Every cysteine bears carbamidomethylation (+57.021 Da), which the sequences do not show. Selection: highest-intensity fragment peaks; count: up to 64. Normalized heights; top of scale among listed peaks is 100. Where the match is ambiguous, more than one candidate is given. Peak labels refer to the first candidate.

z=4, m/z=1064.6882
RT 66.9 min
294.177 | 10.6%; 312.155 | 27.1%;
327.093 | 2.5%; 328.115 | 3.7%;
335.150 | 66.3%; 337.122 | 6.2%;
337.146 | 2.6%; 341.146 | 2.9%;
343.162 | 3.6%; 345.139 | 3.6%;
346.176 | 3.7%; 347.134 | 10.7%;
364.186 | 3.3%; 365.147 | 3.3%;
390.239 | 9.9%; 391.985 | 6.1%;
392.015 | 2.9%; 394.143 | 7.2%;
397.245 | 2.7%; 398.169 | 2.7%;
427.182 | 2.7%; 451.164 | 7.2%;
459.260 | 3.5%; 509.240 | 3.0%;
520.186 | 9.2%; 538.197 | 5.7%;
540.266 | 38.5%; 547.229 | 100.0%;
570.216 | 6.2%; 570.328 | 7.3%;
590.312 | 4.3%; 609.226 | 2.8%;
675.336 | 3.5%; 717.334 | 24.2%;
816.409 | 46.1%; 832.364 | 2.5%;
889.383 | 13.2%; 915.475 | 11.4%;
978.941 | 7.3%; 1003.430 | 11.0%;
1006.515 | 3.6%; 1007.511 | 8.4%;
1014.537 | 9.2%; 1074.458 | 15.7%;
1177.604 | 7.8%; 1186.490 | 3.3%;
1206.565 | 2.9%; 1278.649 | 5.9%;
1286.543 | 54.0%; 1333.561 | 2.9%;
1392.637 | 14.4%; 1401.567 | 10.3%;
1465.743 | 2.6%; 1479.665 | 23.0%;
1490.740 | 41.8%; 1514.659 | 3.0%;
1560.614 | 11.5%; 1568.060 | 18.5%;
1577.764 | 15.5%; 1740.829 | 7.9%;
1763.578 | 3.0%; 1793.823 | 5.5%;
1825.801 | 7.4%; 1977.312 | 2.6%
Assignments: 335.150 = y2 +CR; 547.229 = y4 +PD; 717.334 = y6 +GI; 832.364 = y7 +D; 889.383 = y8 +G; 1003.430 = y9 +N; 1074.458 = y10 +A; 1286.543 = y12 +PD; 1401.567 = y13 +D; 1514.659 = y14 +L; 1825.801 = y17 +PDV; 345.139 = b3 +TQD; 328.115 = b3-NH3; 312.155 = internal PDV; 343.162 = internal GDGI; 398.169 = internal PDAN; 540.266 = internal PDVLD; 570.216 = internal PDANGD
Suggested sequence: TQDSDM(ox)DGLLNHVDEDDDNDGIPDVLDPDANGDGIPDCR 90%
Molecular formula: C169H259N49O76S2
Error: -2.6 ppm
Intensity explained: 51%
Bond coverage: 12 of 38
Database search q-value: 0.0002
Order taken from the database: T1-D3, S4-I22, P23-V25, P28-D29, G34-I35, P36-D37, C38-R39
Looks chimeric with: LYIYSPDTYVVPELDGSAK, 2+, precursor 1065.53. Ions: 390.239 = b3; 590.312 = y6; 816.409 = y8; 915.475 = y9; 1177.604 = y11; 1278.649 = y12; 1490.740 = y14; 1577.764 = y15; 1740.829 = y16

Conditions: Species sampled: Schistosoma mansoni. The sample: material: esophageal fragment; time: adult, 45 days after mouse infection. Digestion: trypsin.